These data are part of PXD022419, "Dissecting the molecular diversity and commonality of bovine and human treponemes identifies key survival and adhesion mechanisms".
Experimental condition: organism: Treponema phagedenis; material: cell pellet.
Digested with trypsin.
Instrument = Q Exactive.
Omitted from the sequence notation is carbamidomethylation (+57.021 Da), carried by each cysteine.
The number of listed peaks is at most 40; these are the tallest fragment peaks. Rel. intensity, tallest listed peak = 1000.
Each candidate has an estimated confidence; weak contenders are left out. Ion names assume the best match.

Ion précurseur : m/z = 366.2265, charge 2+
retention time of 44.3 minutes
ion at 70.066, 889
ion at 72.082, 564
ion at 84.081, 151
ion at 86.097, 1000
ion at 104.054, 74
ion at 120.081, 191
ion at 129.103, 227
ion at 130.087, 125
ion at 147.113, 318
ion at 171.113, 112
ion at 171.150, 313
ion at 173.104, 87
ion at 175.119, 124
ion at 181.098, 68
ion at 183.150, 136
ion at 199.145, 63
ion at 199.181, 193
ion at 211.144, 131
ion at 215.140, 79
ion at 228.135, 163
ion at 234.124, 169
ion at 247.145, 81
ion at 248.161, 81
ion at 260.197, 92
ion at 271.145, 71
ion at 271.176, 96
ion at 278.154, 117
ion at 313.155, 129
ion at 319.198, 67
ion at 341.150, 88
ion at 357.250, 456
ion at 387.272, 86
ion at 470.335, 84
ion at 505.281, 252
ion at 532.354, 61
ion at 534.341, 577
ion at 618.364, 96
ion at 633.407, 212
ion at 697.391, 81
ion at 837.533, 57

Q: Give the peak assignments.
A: y(1) (147.113); y(2) (278.154); y(5) (505.281); y(6) (618.364); y(1)-H2O (129.103); y(1)-NH3 (130.087); a(2) (199.181); internal-LGG (228.135); imm. K-NH3 (84.081); imm. L/I (86.097); imm. M (104.054)

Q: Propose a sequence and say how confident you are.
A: LLGGLMK
Confidence: 0.85

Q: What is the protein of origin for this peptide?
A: Lipoprotein (FUT82_08365, A0AAE6M7M4, Treponema phagedenis), residues 258 to 264; number of other genes with the same peptide: 1.

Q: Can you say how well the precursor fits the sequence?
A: The calculated m/z is 366.2278, so the error is -3.7 ppm.

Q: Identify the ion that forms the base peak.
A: Ion imm. L/I is the peak at m/z 86.097: the immonium ion of leucine or isoleucine.